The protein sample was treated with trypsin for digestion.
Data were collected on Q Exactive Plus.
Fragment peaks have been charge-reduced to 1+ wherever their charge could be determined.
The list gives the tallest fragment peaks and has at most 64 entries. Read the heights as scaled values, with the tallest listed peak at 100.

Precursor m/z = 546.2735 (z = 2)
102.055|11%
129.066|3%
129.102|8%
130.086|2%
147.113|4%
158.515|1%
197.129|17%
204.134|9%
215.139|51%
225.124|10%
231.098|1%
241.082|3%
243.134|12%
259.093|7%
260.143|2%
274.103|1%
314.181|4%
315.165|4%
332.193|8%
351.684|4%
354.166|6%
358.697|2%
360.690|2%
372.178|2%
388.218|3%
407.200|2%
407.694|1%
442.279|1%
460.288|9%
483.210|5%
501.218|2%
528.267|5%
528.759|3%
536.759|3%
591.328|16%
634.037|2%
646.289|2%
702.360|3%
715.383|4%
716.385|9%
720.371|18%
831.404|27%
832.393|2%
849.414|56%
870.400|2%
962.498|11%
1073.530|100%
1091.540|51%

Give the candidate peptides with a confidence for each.
EIEEMKQGK
Assignment confidence: 99%

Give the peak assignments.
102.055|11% a(1)
129.066|3% n/a
129.102|8% y(1)-H2O
130.086|2% y(1)-NH3
147.113|4% y(1)
158.515|1% n/a
197.129|17% n/a
204.134|9% y(2)
215.139|51% a(2)
225.124|10% b(2)-H2O
231.098|1% int. EE-CO
241.082|3% int. EE-H2O
243.134|12% b(2)
259.093|7% int. EE
260.143|2% int. MK
274.103|1% n/a
314.181|4% y(3)-H2O
315.165|4% y(3)-NH3
332.193|8% y(3)
351.684|4% y(6)-H2O^2
354.166|6% b(3)-H2O
358.697|2% n/a
360.690|2% y(6)^2
372.178|2% b(3)
388.218|3% n/a
407.200|2% n/a
407.694|1% n/a
442.279|1% y(4)-H2O
460.288|9% y(4)
483.210|5% b(4)-H2O
501.218|2% b(4)
528.267|5% n/a
528.759|3% n/a
536.759|3% n/a
591.328|16% y(5)
634.037|2% n/a
646.289|2% n/a
702.360|3% y(6)-H2O
715.383|4% n/a
716.385|9% n/a
720.371|18% y(6)
831.404|27% y(7)-H2O
832.393|2% y(7)-NH3
849.414|56% y(7)
870.400|2% b(7)-H2O
962.498|11% y(8)
1073.530|100% n/a
1091.540|51% p

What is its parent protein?
Probable ATP-dependent RNA helicase DDX46 (DDX46, Q7L014), residues 188 to 196.

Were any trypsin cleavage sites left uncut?
The chain stayed uncut after K6, which makes 1.